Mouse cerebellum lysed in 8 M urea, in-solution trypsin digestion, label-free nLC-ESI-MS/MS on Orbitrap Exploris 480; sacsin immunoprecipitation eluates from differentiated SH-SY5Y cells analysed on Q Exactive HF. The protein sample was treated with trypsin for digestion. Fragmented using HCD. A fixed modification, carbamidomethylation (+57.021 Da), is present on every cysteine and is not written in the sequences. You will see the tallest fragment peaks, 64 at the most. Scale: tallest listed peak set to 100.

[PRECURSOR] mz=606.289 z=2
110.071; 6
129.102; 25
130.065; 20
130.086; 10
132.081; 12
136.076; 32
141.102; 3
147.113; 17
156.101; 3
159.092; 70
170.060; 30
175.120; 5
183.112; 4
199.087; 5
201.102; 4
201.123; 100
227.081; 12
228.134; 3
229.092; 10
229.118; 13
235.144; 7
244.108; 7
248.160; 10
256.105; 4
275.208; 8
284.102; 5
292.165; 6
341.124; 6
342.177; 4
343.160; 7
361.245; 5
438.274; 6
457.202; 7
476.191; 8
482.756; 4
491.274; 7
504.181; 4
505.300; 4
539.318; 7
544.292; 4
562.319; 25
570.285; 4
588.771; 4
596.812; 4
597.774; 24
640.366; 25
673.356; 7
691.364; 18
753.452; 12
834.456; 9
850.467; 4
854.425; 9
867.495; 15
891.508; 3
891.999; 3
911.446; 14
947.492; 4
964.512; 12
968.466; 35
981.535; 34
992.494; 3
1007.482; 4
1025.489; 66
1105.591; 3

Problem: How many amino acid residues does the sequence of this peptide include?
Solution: It has 12 residues.

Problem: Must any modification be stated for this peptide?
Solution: No.

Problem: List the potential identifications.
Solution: WGGGYEGGSLTK
Probability correct: 0.99
Next best: nothing close

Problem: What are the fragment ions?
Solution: 129.102 (y1-H2O), 130.086 (y1-NH3), 136.076 (imm(Y)), 147.113 (y1), 159.092 (imm(W)), 183.112 (int. SL-H2O), 201.123 (int. SL), 244.108 (b2), 248.160 (y2), 361.245 (y3), 505.300 (y5), 562.319 (y6), 597.774 (parent-NH3^2), 673.356 (y7-H2O), 691.364 (y7), 854.425 (y8), 911.446 (y9), 968.466 (y10), 1007.482 (y11-H2O), 1025.489 (y11)